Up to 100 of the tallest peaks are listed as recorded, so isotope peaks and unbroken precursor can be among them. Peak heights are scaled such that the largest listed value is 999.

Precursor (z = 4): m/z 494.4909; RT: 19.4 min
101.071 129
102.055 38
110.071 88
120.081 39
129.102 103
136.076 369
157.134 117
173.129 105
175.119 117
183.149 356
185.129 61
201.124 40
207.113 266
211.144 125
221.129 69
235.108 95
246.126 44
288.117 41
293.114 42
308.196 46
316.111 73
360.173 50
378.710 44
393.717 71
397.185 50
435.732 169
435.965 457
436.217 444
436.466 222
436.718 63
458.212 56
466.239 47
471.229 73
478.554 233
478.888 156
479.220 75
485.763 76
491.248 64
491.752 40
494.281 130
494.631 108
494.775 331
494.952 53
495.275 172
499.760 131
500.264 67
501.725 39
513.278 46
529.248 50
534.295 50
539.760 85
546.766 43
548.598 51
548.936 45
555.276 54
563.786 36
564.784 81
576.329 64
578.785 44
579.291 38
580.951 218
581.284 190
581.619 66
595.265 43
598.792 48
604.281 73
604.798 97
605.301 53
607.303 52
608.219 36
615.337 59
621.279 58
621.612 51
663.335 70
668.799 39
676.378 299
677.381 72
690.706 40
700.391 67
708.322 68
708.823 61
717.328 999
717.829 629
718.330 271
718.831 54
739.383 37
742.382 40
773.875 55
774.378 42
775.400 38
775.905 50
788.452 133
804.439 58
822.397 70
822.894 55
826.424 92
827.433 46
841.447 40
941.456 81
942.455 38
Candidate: YAPPIPEEHDSYC[+71.0371]VKR - high
Elemental formula: C88H131N23O27S; Intensity explained: 57%; Cleavages seen: 11 of 15; From protein: Uncharacterized protein (Amuc_0283, B2UMR9); Position in protein: 45-60; Stretches of unproven order: Y1-A2, S11-Y12, C13-K15
Explained peaks:
175.119  y_1+ +R
576.329  y_4+ +C[+71.0371]VK
826.424  y_6+ +SY
941.456  y_7+ +D
471.229  y_7++
539.760  y_8++ +H
360.173  y_8+++
604.281  y_9++ +E
668.799  y_10++ +E
717.328  y_11++ +P
478.554  y_11+++
773.875  y_12++ +I
822.397  y_13++ +P
548.598  y_13+++
580.951  y_14+++ +P
435.965  y_14++++
235.108  b_2+ +YA
708.322  y_11-H2O++
207.113  a_2+
308.196  int. PPI
534.295  int. PPIPE
663.335  int. PPIPEE
102.055  Imm-E
110.071  Imm-H
136.076  Imm-Y
436.217  y_14++++ isotope
436.466  y_14++++ 2nd isotope
436.718  y_14++++ 3rd isotope
478.888  y_11+++ isotope
479.220  y_11+++ 2nd isotope
548.936  y_13+++ isotope
581.284  y_14+++ isotope
581.619  y_14+++ 2nd isotope
708.823  y_11-H2O++ isotope
717.829  y_11++ isotope
718.330  y_11++ 2nd isotope
718.831  y_11++ 3rd isotope
774.378  y_12++ isotope
822.894  y_13++ isotope
827.433  y_6+ isotope
942.455  y_7+ isotope

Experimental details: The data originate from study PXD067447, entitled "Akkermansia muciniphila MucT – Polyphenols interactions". The biological source of the sample is Akkermansia muciniphila ATCC BAA-835. Conditions of this sample: strain: MucT (ATCC BAA-835); material: cells; medium: basal medium; treatment: vehicle control; time: 12 h. Digested with trypsin. Precursors were fragmented using HCD; instrument: Orbitrap Exploris 480.